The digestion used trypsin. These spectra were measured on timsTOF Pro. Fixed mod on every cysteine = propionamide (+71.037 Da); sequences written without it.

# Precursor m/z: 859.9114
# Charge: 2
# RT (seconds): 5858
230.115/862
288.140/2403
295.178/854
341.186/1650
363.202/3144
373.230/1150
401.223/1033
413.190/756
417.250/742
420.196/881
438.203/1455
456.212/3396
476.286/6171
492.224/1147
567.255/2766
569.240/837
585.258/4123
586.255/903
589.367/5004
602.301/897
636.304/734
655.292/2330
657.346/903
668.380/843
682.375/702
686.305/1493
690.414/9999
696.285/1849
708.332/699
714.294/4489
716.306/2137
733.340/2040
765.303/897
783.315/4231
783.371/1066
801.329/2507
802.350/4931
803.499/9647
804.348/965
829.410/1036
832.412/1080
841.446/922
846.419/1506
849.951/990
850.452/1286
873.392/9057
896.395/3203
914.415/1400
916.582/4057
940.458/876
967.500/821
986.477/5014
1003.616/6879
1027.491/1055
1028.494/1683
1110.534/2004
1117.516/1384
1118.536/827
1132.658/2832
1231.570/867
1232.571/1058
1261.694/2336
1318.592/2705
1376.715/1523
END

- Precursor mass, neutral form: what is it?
  1717.808 Da, the result of (m/z minus 1.00728) times 2.

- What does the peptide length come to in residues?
  Residue count: 15.

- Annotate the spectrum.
  - y4, 492.224
- y5, 655.292
- y6, 802.350
- y7, 873.392
- y8, 986.477
- y9, 1117.516
- y10, 1231.570
- y11, 1318.592
- b3, 288.140
- b4, 401.223
- b6, 602.301
- b7, 733.340
- b8, 846.419
- b7-17, 716.306
- b8-17, 829.410
- a4, 373.230
- y10 isotope, 1232.571

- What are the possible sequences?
  VGMLSNMIAFYDMAR 0.99

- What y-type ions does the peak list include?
  y4, y5, y6, y7, y8, y9, y10 and y11.